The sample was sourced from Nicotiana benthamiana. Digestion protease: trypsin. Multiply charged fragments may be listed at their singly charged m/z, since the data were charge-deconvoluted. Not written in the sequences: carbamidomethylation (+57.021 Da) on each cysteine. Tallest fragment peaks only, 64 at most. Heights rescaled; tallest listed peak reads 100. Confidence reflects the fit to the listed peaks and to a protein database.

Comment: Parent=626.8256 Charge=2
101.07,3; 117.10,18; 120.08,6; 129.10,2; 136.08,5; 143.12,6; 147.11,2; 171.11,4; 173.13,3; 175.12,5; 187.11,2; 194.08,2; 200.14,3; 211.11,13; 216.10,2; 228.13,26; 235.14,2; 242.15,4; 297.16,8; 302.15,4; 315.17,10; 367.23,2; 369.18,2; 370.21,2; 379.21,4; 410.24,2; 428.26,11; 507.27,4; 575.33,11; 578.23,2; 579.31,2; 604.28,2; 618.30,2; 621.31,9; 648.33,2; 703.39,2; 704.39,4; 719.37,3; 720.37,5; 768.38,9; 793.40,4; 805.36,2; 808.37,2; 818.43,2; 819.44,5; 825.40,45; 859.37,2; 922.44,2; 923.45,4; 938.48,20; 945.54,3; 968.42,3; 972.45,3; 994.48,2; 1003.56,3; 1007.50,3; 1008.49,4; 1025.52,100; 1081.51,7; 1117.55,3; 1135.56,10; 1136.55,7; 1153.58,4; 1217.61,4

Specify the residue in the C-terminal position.
Arginine, R.

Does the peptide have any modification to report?
No.

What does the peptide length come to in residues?
The peptide has 11 residues.

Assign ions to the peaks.
* 101.07 = Imm-Q
* 120.08 = Imm-F
* 143.12 = internal LG-CO
* 171.11 = internal LG
* 175.12 = y1
* 200.14 = a2
* 211.11 = b2-NH3
* 216.10 = internal QS
* 228.13 = b2
* 297.16 = b3-H2O
* 315.17 = b3
* 379.21 = y3
* 410.24 = b4-H2O
* 507.27 = y4
* 604.28 = y5-NH3
* 621.31 = y5
* 768.38 = y6
* 808.37 = y7-NH3
* 825.40 = y7
* 938.48 = y8
* 1007.50 = y9-H2O
* 1008.49 = y9-NH3
* 1025.52 = y9
* 1135.56 = y10-H2O
* 1136.55 = y10-NH3
* 1153.58 = y10

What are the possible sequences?
VQSLGFNQGFR (confident)

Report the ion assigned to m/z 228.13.
m/z 228.13 corresponds to b2, i.e. the first 2 residues (VQ), charge 1+.